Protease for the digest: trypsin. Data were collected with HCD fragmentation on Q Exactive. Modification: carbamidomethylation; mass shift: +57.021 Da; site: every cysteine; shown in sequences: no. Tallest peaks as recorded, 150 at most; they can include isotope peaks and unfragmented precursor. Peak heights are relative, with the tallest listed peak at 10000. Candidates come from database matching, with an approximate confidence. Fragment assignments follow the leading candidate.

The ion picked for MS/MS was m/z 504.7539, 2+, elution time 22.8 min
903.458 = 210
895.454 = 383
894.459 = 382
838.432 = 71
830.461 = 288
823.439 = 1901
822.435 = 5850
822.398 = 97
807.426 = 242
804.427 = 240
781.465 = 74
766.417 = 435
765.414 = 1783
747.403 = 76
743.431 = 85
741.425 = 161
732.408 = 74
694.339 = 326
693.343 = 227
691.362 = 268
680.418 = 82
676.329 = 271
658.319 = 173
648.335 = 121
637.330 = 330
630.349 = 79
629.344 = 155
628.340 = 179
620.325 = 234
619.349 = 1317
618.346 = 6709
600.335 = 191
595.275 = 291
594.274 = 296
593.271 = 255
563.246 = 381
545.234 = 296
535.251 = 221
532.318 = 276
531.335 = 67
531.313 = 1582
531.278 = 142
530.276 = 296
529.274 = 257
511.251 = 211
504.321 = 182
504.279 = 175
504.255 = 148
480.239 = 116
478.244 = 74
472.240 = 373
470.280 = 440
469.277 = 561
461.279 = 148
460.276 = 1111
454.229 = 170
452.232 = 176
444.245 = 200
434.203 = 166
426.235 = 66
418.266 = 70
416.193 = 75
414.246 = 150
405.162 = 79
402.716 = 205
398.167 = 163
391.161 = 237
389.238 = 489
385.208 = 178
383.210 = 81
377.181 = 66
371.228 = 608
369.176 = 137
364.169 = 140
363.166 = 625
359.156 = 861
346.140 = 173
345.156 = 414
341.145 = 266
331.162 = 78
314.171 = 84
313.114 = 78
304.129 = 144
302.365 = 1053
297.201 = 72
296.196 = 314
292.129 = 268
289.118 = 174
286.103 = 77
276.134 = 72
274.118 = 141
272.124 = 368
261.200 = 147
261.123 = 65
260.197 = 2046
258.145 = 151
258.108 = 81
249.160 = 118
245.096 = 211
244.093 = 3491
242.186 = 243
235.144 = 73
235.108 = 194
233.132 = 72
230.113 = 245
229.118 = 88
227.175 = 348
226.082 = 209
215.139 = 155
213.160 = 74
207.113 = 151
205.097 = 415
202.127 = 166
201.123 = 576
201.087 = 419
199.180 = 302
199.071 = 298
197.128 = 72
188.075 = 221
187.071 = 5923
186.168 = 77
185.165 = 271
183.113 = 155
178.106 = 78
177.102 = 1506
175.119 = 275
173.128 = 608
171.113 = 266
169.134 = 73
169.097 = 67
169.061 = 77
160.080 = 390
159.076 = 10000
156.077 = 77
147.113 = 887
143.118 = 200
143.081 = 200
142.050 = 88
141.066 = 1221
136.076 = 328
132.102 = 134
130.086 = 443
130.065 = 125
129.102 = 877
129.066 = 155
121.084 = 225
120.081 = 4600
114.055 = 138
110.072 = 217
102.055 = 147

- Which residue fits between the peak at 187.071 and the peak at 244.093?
  A difference of 57.022 is observed; it matches glycine (G), residue mass 57.021.

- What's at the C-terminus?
  Lysine, symbol K.

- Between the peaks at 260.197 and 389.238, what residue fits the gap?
  The gap amounts to 129.041; the matching residue is glutamate (E) at residue mass 129.043.

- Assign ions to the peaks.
  y1 at 147.113, y2 at 260.197, y3 at 389.238, y4 at 460.276, y5 at 531.313, y6 at 618.346, y7 at 765.414, y7++ at 383.210, y8 at 822.435, b2 at 187.071, b3 at 244.093, b4 at 391.161, y1-H2O at 129.102, y1-NH3 at 130.086, y2-H2O at 242.186, y3-H2O at 371.228, y6-H2O at 600.335, y7-H2O at 747.403, y8-H2O at 804.427, y8-H2O++ at 402.716, b2-H2O at 169.061, b3-H2O at 226.082, a2 at 159.076, a4 at 363.166, internal AG at 129.066, internal AA at 143.081, internal GF-CO at 177.102, internal AE at 201.087, internal GF at 205.097, internal FS-CO at 207.113, internal SAA at 230.113, internal FS at 235.108, internal AAE at 272.124, internal GFS-H2O at 274.118, internal AGF at 276.134, internal GFS at 292.129, internal AEL at 314.171, internal SAAE at 359.156, internal FSAA at 377.181, internal AAEL at 385.208, imm E at 102.055, imm F at 120.081, imm F isotope at 121.084, a2 isotope at 160.080, internal GF-CO isotope at 178.106, b2 isotope at 188.075, b3 isotope at 245.096, y2 isotope at 261.200, a4 isotope at 364.169, y4 isotope at 461.279, y5 isotope at 532.318, y6 isotope at 619.349, y7 isotope at 766.417, y8 isotope at 823.439

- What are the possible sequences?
  * DAGFSAAELK (99%)

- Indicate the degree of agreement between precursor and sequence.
  The m/z calculates to 504.7535, so the error is +0.9 ppm.

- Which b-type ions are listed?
  b2, b3 and b4.

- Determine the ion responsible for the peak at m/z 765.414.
  That's y7 at m/z 765.414, in other words the last 7 residues (FSAAELK), charge 1+.

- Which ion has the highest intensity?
  m/z 159.076 is due to a2, that is, the first 2 residues (DA), charge 1+, minus CO.